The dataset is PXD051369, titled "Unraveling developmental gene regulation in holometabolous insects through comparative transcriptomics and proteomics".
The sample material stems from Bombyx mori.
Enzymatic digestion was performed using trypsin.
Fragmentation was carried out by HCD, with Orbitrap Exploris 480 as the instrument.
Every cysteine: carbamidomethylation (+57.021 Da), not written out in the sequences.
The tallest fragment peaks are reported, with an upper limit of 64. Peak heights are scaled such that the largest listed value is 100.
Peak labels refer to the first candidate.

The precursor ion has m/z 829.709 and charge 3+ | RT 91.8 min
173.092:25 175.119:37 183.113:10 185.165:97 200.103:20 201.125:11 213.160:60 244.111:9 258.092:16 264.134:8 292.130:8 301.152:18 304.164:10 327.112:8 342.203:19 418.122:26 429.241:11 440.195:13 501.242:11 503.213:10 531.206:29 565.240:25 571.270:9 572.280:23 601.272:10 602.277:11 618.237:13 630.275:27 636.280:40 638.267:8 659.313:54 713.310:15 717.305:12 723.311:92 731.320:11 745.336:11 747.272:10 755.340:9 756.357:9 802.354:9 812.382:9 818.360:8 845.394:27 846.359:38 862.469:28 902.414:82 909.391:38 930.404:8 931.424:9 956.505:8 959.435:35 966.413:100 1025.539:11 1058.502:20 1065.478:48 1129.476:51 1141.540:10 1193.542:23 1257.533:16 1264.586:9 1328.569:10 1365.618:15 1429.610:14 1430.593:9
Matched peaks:
m/z 175.119: y1
m/z 304.164: y2
m/z 565.240: y4
m/z 636.280: y5
m/z 723.311: y6
m/z 909.391: y7
m/z 966.413: y8
m/z 1129.476: y9
m/z 1257.533: y10
m/z 1328.569: y11
m/z 1429.610: y12
m/z 213.160: b2
m/z 342.203: b3
m/z 846.359: b7
m/z 959.435: b8
m/z 1058.502: b9
m/z 501.242: y4-64
m/z 572.280: y5-64
m/z 659.313: y6-64
m/z 845.394: y7-64
m/z 902.414: y8-64
m/z 1065.478: y9-64
m/z 1193.542: y10-64
m/z 1365.618: y12-64
m/z 812.382: y14-18^2
m/z 1141.540: b10-18
m/z 185.165: a2
m/z 818.360: a7
m/z 173.092: internal-TA
m/z 183.113: internal-VT-18
m/z 200.103: internal-AQ
m/z 201.125: internal-VT
m/z 244.111: internal-GW
m/z 258.092: internal-PC
m/z 264.134: internal-QY-28
m/z 292.130: internal-QY
m/z 301.152: internal-TAQ
m/z 418.122: internal-PCC
m/z 531.206: internal-PCCI
m/z 630.275: internal-PCCIV
m/z 731.320: internal-PCCIVT
Peptide call: LVESPCCIVTAQYGWSANM(ox)ER
How sure: 99%
Lower-ranked matches: none found
Formula: C105H163N29O35S3
Monoisotopic mass: 2486.1029 Da
Share of listed intensity explained: 83%
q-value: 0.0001
Order not fixed by the main ion series: L1-V2, S4-C7, N18-M19